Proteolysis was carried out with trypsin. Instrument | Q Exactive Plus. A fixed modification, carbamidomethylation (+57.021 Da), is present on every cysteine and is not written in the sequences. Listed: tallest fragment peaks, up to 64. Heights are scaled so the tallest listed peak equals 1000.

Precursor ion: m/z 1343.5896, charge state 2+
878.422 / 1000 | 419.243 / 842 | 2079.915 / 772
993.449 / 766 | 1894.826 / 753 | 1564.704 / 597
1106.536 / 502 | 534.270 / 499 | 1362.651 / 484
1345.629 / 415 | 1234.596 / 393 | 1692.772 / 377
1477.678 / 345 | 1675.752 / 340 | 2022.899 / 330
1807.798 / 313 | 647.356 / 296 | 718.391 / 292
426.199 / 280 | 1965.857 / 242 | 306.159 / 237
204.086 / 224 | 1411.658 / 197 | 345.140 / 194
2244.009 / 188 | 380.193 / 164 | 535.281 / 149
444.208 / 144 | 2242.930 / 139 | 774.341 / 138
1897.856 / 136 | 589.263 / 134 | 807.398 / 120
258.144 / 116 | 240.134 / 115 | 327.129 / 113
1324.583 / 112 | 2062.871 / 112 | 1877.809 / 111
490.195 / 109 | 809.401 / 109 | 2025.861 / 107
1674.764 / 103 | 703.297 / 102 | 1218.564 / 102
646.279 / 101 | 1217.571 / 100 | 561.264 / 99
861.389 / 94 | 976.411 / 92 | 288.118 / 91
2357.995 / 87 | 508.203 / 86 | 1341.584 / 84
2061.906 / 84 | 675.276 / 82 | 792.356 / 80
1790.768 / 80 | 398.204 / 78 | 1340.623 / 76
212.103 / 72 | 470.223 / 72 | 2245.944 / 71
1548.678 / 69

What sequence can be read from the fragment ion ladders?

In neutral form, the 2+ precursor at m/z 1343.5896 has a mass of 2685.165 Da.

y series from the C-terminal end, starting value H2O + H+ (19.018):
y2 306.159: +287.141 = tentatively M + R, or T + W, order unknown
y3 419.243: +113.084 = L/I
y4 534.270: +115.027 = D
y5 647.356: +113.086 = L/I
y6 718.391: +71.035 = A
y7 878.422: +160.031 = C(+57.02)
y8 993.449: +115.027 = D
y9 1106.536: +113.087 = L/I
y10 1234.596: +128.060 = Q
y11 1362.651: +128.055 = Q
y12 1477.678: +115.027 = D
y13 1564.704: +87.026 = S
y14 1692.772: +128.068 = Q
y15 1807.798: +115.026 = D
y16 1894.826: +87.028 = S
y17 1965.857: +71.031 = A
y? 2079.915: +114.058 = possibly N, or G + G
y? 2357.995: +278.080 = tentatively D + Y, or M + M(+15.99), order unknown
From the last y ion to the whole peptide (MH+): 328.18 = a gap (residues unknown)

For the b series, read from the N-terminus and start from a proton (1.007):
b? 258.144: +257.137 = tentatively E + K, or R + T, order unknown
b? 444.208: +186.064 = tentatively W, or A + D, or E + G, order unknown
b? 792.356: +348.148 = a gap (residues unknown)

Between the cleavages of b 258.144 and y 2357.995, by the precursor mass: 71.04 = A
Between the cleavages of b 444.208 and y 2357.995, by the precursor mass: 115.02 = D
Between the cleavages of b 444.208 and y 2079.915, by the precursor mass: 163.06 = Y

From these steps alone: {257.137}ADY{114.058}ASDQSDQQLDCALDL{287.141}. L = Leu or Ile.

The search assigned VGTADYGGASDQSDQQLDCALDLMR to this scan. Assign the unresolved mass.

- VGT: calculated 257.138, observed 257.137
- GG: calculated 114.043, observed 114.058
- MR: calculated 287.142, observed 287.141
Peptide mass: 2685.165 Da (calculated).

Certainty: secure
Ion assignments:
b3-H2O	240.134
b3	258.144
int. TAD	288.118
y2	306.159
int. GTAD	345.140
y3	419.243
b5-H2O	426.199
b5	444.208
y4	534.270
b6-H2O	589.263
b7-H2O	646.279
y5	647.356
b8-H2O	703.297
y6	718.391
b9-H2O	774.341
b9	792.356
y7	878.422
b11-H2O	976.411
y8	993.449
y9	1106.536
y10-NH3	1217.571
y10-NH3 M+1	1218.564
y10	1234.596
y11-NH3	1345.629
y11	1362.651
y12	1477.678
y13	1564.704
y14-H2O	1674.764
y14	1692.772
y15	1807.798
y16-NH3	1877.809
y16	1894.826
y17	1965.857
y18	2022.899
y19-H2O	2061.906
y19-NH3	2062.871
y19	2079.915
y21	2357.995